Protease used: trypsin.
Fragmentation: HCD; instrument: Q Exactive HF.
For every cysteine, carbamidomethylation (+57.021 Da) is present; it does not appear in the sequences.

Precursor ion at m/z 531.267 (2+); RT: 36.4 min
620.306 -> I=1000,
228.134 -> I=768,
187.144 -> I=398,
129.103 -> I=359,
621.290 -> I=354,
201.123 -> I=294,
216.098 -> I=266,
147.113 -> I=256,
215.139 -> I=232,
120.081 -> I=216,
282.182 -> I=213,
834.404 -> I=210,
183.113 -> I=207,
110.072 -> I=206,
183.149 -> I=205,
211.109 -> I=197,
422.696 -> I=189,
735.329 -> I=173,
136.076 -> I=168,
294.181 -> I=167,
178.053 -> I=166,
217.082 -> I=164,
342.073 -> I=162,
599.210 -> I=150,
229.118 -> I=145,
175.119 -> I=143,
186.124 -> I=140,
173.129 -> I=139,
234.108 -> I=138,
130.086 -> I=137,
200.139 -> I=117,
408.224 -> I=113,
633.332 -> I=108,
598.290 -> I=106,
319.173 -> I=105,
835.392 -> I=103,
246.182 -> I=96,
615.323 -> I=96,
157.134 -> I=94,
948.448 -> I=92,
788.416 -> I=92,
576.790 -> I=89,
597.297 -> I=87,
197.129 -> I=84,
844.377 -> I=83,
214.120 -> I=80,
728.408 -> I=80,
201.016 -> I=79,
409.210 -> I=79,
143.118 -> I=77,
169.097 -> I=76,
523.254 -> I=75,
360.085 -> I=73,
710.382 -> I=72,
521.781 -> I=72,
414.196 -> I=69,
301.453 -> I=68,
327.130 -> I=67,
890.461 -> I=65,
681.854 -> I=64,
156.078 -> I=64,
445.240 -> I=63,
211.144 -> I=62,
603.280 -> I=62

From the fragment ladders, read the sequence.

Since the precursor at m/z 531.267 has charge 2+, its neutral mass is 1060.519 Da.

y ladder from the C-terminus, baseline water + proton = 19.018:
y1 147.113: +128.095 = K
y2 294.181: +147.068 = F
y3 408.224: +114.043 = N
y4 523.254: +115.030 = D
y5 620.306: +97.052 = P
y6 735.329: +115.023 = D
y7 834.404: +99.075 = V
y8 948.448: +114.044 = N
Difference between MH+ and the last y ion: 113.08 = L/I

The sequence assigned to this spectrum is LNVDPDNFK, and its computed mass is 1060.519 Da. Telling L from I takes more than these masses.

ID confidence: 0.99
Ions assigned: 147.113 [y1] | 294.181 [y2] | 408.224 [y3] | 523.254 [y4] | 620.306 [y5] | 735.329 [y6] | 834.404 [y7] | 948.448 [y8] | 228.134 [b2] | 129.103 [y1-H2O] | 130.086 [y1-NH3] | 603.280 [y5-NH3] | 211.109 [b2-NH3] | 200.139 [a2] | 327.130 [PDN internal] | 120.081 [Imm-F]